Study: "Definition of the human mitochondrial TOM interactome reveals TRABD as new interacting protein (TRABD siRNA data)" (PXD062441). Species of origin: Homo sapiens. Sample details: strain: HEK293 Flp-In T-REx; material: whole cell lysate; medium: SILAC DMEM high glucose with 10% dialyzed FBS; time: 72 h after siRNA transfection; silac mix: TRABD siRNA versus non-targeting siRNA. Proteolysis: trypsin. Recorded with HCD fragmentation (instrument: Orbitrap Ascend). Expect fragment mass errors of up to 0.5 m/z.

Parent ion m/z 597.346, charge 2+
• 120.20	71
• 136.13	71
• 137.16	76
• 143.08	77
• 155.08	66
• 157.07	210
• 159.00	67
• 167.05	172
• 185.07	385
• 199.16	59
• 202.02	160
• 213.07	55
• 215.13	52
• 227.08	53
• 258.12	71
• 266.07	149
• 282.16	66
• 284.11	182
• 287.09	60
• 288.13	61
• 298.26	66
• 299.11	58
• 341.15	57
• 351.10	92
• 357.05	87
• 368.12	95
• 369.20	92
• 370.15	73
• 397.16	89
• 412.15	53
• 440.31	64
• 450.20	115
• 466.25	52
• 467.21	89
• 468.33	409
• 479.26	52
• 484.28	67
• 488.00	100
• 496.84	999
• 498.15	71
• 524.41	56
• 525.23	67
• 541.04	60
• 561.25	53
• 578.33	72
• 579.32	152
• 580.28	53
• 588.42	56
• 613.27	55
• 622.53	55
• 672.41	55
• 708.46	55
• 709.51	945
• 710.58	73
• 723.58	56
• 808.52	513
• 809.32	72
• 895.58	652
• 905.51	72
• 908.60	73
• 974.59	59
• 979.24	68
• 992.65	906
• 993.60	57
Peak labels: 298.26 is y2 | 468.33 is y4 | 709.51 is y6 | 808.52 is y7 | 895.58 is y8 | 992.65 is y9 | 496.84 is y9++ | 202.02 is b2 | 167.05 is y1-H2O | 578.33 is y5-H2O | 579.32 is y5-NH3 | 974.59 is y9-H2O | 488.00 is y9-H2O++ | 282.16 is b3-NH3 | 368.12 is b4-H2O | 467.21 is b5-H2O | 708.46 is b7-H2O | 185.07 is y1 or b2-NH3 | 588.42 is p-H2O++ | 710.58 is y6 M+1 | 993.60 is y9 M+1
Shortlist:
- SNPSVLQGLLR[+10.0083]	secure
PTMs: a heavy SILAC label on R11
Chemical formula: C45[13C]6H90N12[15N]4O16
Intensity explained: 66%
Backbone bonds with an ion: 6 of 10
Protein: E3 ubiquitin-protein ligase UBR4 (UBR4, Q5T4S7)
Neutral mass: 1192.677 Da